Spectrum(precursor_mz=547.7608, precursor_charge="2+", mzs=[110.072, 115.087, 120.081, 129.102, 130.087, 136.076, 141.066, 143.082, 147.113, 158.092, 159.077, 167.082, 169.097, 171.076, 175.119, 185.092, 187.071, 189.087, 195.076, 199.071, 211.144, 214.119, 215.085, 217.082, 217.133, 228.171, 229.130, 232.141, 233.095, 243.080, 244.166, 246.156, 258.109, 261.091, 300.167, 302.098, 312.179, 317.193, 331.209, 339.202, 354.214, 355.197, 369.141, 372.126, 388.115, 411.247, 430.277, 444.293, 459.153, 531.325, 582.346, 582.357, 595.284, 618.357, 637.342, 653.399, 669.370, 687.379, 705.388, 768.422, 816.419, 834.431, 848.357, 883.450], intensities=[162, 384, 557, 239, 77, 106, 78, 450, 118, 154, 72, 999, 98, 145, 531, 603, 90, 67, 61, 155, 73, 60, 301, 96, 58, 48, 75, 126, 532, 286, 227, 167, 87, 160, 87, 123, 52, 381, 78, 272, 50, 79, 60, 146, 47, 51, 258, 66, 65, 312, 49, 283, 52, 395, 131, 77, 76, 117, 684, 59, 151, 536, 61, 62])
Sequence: EMESSTLAAR
Confidence: 0.99
Formula: C43H75N13O18S
Calculated mass: 1093.5074 Da
Error: -0.3 ppm
Matched intensity: 51%
Backbone bonds with an ion: 8 of 9
Precursor neutral mass: 1093.507 Da
Assignments:
705.388  y7+
834.431  y8+
233.095  a2+
175.119  y1+
143.082  internal AA
618.357  y6+
115.087  internal AA-CO
317.193  y3+
531.325  y5+
243.080  b2-H2O+
430.277  y4+
246.156  y2+
261.091  b2+
199.071  internal ES-H2O
158.092  y1-NH3+
816.419  y8-H2O+
372.126  b3-H2O+
171.076  internal ST-H2O
687.379  y7-H2O+
217.082  internal ES
300.167  y3-NH3+
229.130  y2-NH3+
189.087  internal ST
459.153  b4-H2O+

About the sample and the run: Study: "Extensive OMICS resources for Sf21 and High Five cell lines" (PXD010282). The study covers Spodoptera frugiperda and Trichoplusia ni. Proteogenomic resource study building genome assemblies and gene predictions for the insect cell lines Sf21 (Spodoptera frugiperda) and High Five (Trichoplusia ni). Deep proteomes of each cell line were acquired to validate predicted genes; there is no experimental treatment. Protein digestion was performed with trypsin. Where isotope peaks gave a fragment's charge, it was converted to its singly charged m/z.